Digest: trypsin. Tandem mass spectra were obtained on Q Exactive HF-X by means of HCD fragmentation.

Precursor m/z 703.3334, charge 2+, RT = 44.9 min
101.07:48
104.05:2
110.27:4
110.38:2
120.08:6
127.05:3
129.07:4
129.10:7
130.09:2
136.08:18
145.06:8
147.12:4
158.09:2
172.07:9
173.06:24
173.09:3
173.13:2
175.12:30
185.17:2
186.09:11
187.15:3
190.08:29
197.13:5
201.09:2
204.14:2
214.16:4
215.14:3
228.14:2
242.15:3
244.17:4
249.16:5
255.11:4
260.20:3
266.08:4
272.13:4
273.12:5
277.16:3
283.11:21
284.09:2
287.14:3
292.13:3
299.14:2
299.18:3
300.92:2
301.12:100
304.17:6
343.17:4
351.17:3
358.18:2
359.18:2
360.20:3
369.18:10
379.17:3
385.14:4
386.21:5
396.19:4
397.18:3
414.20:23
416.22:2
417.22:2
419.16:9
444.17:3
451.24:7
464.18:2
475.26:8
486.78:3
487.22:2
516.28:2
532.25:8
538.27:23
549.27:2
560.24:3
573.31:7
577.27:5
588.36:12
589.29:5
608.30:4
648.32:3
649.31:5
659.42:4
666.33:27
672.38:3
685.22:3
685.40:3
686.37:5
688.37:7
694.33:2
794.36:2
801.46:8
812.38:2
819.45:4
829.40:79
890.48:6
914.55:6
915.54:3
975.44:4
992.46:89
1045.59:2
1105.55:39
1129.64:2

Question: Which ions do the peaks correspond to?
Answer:
ion	m/z
y1	175.12
y2	304.17
y3	451.24
y4	538.27
y5	666.33
y6	829.40
y7	992.46
y8	1105.55
b2	173.06
b3	301.12
b4	414.20
b5	577.27
y1-NH3	158.09
y2-NH3	287.14
y5-H2O	648.32
y5-NH3	649.31
y6-NH3	812.38
y7-NH3	975.44
y9-H2O^2	608.30
b3-H2O	283.11
b3-NH3	284.09
b4-H2O	396.19
b4-NH3	397.18
b5-NH3	560.24
a2	145.06
a3	273.12
a4	386.21
a5	549.27
parent-H2O^2	694.33
internal-GQ	186.09
internal-QL-CO	214.16
internal-QL	242.15
internal-LY-CO	249.16
internal-LY	277.16
internal-YQ	292.13
internal-GQL	299.18
internal-YQS	379.17
imm(Q)	101.07
imm(F)	120.08
imm(Y)	136.08

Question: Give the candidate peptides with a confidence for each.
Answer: DGQLYYQSFER (confidence 0.99)
Likely also present: TSTAMLIVNPSSGK (2+), giving y1 147.12, y2 204.14, y5 475.26, y7 688.37, y8 801.46, y10 1045.59